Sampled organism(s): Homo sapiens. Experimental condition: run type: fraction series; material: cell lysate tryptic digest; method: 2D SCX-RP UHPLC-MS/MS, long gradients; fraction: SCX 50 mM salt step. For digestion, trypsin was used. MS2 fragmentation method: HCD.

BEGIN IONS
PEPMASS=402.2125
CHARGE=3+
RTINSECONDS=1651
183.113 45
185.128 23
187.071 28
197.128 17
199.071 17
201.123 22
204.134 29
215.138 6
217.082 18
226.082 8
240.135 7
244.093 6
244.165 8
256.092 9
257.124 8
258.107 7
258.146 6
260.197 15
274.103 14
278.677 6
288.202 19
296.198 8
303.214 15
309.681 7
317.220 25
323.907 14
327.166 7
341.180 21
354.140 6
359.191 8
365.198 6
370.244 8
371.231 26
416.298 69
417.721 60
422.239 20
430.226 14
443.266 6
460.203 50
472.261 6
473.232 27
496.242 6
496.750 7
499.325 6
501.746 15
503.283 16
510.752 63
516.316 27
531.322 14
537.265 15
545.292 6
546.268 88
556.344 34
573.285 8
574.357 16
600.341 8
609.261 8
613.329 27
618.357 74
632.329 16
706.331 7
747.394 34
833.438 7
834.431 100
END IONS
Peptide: LAGESESN[Deamidated]LRK
Estimated probability: 99%
PTMs: deamidation on N8
Precursor error: +5.1 ppm
Explained intensity: 54%
Cleavages seen: 8 of 10
Measured neutral mass: 1203.616 Da
Ions assigned: 185.13: b2+, 187.07: int. GE, 199.07: int. ES-H2O, 217.08: int. ES, 256.09: int. GES-H2O, 258.11: int. AGE, 274.10: int. GES, 303.21: y2+, 309.68: y5++, 365.20: y6-H2O++, 416.30: y3+, 417.72: y7++, 473.23: y8-H2O++, 501.75: y9-H2O++, 510.75: y9++, 531.32: y4+, 537.27: y10-H2O++, 546.27: y10++, 600.34: y5-H2O+, 618.36: y5+, 747.39: y6+, 834.43: y7+